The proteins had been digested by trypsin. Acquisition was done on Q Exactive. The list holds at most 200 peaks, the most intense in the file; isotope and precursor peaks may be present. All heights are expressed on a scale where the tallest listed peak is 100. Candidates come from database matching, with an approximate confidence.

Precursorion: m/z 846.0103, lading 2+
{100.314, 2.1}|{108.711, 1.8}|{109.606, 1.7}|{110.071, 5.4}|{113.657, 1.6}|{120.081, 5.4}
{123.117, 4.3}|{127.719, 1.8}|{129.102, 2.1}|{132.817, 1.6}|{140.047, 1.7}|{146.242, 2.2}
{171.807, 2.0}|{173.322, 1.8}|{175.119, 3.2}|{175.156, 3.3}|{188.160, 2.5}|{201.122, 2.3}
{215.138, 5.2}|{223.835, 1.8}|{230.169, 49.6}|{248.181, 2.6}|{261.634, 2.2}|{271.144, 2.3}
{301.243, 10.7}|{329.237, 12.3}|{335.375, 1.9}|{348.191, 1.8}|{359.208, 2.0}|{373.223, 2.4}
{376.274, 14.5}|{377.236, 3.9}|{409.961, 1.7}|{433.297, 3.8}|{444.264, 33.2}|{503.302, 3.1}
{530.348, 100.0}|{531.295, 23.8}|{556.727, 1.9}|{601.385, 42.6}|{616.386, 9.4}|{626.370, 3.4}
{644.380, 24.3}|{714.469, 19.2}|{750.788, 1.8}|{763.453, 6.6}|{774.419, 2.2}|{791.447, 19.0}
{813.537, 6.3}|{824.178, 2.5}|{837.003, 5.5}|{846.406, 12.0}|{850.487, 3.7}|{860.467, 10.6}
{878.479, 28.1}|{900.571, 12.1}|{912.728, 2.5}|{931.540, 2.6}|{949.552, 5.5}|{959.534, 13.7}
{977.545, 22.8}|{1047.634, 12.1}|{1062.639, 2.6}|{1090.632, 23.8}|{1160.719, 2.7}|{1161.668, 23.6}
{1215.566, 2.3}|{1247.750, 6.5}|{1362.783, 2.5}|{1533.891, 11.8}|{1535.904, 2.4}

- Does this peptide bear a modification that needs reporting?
  Yes, the peptide is modified: a TMT 6/10/11-plex tag on the N-terminus and a TMT 6/10/11-plex tag on K12.

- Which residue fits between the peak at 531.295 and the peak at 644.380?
  The residue matching the gap of 113.085 is leucine or isoleucine (L/I), residue mass 113.084.

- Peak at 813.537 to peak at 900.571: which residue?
  It works out to 87.034, which fits serine (S) (residue mass 87.032).

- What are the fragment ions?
  F immonium (120.081), int SL (201.122), tag ion (230.169), a1 (301.243), b1 (329.237), int SLF (348.191), y1 (376.274), y2 (433.297), b2 (444.264), a3 (503.302), y3 (530.348), b3 (531.295), y4 (601.385), a4 (616.386), b4-H2O (626.370), b4 (644.380), y5 (714.469), a5 (763.453), b5 (791.447), y6 (813.537), precursor-H2O++ (837.003), a6 (850.487), b6-H2O (860.467), b6 (878.479), y7 (900.571), a7 (949.552), b7-H2O (959.534), b7 (977.545), y8 (1047.634), a8 (1062.639), b8 (1090.632), y9 (1160.719), b9 (1161.668), y10 (1247.750), y11 (1362.783)

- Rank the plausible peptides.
  (tmt)-VDSLFSVIAPGK(tmt) (confident)

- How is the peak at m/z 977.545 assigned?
  m/z 977.545 is labelled b7, which refers to the first 7 residues (VDSLFSV), charge 1+.

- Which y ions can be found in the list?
  y1, y2, y3, y4, y5, y6, y7, y8, y9, y10 and y11.

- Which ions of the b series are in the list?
  b1, b2, b3, b4, b5, b6, b7, b8 and b9.

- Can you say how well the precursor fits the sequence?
  The deviation from the calculated m/z of 846.0108 is -0.6 ppm.